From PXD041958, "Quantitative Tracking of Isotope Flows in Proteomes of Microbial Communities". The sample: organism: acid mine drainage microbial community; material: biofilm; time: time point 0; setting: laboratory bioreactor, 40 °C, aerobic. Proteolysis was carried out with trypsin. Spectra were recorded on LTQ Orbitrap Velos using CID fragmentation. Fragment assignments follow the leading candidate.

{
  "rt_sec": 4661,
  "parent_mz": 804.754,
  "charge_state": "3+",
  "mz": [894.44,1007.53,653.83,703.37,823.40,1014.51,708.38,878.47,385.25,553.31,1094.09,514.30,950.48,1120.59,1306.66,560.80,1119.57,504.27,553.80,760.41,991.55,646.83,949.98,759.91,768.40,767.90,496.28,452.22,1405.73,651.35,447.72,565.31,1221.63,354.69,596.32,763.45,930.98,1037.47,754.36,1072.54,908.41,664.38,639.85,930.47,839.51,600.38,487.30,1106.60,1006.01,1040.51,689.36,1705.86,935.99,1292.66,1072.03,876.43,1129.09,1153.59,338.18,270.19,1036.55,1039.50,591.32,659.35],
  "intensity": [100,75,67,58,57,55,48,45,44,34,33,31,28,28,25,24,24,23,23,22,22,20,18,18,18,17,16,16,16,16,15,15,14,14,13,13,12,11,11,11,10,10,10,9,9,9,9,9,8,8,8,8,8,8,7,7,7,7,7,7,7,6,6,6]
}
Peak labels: b2 at 270.19 | y6²⁺ at 354.69 | y3 at 385.25 | y8²⁺ at 447.72 | b9²⁺ at 496.28 | y9²⁺ at 504.27 | y4 at 514.30 | b5 at 553.31 | y10²⁺ at 553.80 | b10²⁺ at 560.80 | b11²⁺ at 596.32 | y12²⁺ at 646.83 | y5 at 651.35 | b12²⁺ at 653.83 | b13²⁺ at 703.37 | y6 at 708.38 | b14²⁺ at 759.91 | b14²⁺ 13C at 760.41 | b7 at 763.45 | y14²⁺ at 767.90 | y14²⁺ 13C at 768.40 | y7 at 823.40 | y8-H2O at 876.43 | b8 at 878.47 | y8 at 894.44 | y17²⁺ at 930.47 | y17²⁺ 13C at 930.98 | b18²⁺ at 949.98 | b18²⁺ 13C at 950.48 | b9 at 991.55 | y9 at 1007.53 | b19²⁺ at 1014.51 | y20²⁺ at 1072.03 | y20²⁺ 13C at 1072.54 | y10 at 1106.60 | b21²⁺ at 1119.57 | y11 at 1221.63 | y12 at 1292.66 | b12 at 1306.66 | b13 at 1405.73
Assignment: RIPGEPLDIEADVIADGHEPLR (confident, 99%)
Modified residues: none
Chemical formula: C105H170N30O35
Theoretical neutral mass: 2411.2445 Da
Share of listed intensity explained: 81%
Bonds covered: 16 of 21
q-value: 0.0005